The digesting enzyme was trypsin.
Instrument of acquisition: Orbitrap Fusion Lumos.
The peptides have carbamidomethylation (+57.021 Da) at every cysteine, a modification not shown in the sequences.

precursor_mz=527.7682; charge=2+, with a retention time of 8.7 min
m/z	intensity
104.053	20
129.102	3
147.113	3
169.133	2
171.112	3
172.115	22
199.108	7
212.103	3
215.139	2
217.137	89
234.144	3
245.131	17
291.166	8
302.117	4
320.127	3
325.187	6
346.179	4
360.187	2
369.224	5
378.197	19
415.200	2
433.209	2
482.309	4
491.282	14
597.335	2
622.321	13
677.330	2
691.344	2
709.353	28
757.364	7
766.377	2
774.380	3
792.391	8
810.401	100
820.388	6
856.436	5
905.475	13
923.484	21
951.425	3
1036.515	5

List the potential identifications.
MLTSMLSGSK
P(correct): 99%

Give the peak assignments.
147.113  y_1
234.144  y_2
291.166  y_3
378.197  y_4
491.282  y_5
622.321  y_6
709.353  y_7
810.401  y_8
923.484  y_9
245.131  b_2
346.179  b_3
433.209  b_4
677.330  b_6
129.102  y_1-H2O
360.187  y_4-H2O
691.344  y_7-H2O
792.391  y_8-H2O
905.475  y_9-H2O
415.200  b_4-H2O
217.137  a_2
215.139  LT internal
302.117  TSM-H2O internal
320.127  TSM internal
104.053  immonium M